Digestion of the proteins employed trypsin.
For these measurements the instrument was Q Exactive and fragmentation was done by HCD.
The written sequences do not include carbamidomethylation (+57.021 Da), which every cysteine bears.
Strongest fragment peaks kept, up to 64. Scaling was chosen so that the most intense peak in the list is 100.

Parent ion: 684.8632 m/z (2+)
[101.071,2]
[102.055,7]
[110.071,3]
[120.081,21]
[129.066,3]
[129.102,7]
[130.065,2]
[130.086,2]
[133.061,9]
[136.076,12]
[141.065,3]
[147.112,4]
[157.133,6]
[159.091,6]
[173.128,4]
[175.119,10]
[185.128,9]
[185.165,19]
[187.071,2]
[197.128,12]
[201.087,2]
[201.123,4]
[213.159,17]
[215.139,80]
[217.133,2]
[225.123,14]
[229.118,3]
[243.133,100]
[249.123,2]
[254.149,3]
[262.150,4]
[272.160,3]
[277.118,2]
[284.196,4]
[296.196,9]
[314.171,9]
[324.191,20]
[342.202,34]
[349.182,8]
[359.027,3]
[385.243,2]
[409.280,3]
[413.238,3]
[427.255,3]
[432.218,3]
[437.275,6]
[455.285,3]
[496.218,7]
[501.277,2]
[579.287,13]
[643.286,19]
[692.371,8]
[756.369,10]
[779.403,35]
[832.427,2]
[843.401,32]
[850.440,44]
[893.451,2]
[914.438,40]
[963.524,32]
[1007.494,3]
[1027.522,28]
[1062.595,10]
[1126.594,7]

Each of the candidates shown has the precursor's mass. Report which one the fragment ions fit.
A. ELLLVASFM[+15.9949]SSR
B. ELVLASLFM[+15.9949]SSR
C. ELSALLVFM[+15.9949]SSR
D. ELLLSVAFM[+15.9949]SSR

B. b and y ions matched to peaks: 7 for A, 13 for B, 7 for C and 7 for D.

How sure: 0.99
Interpreted peaks: 243.133 b2, 215.139 a2, 850.440 y8-CH4SO, 914.438 y8, 779.403 y7-CH4SO, 342.202 b3, 963.524 y9-CH4SO, 843.401 y7, 1027.522 y9, 120.081 immonium F, 324.191 b3-H2O, 643.286 y5, 185.165 int(LV-CO), 213.159 int(LV), 225.123 b2-H2O, 579.287 y5-CH4SO, 1062.595 y10-CH4SO, 175.119 y1, 756.369 y6, 185.128 int(LA), 349.182 y3, 692.371 y6-CH4SO, 1126.594 y10, 496.218 y4, 102.055 a1, 437.275 b4-H2O, 157.133 int(LA-CO), 201.123 int(SL), 173.128 int(SL-CO), 262.150 y2, 284.196 int(VLA), 254.149 int(LAS-H2O), 455.285 b4, 432.218 y4-CH4SO, 272.160 int(LAS), 385.243 int(LASL)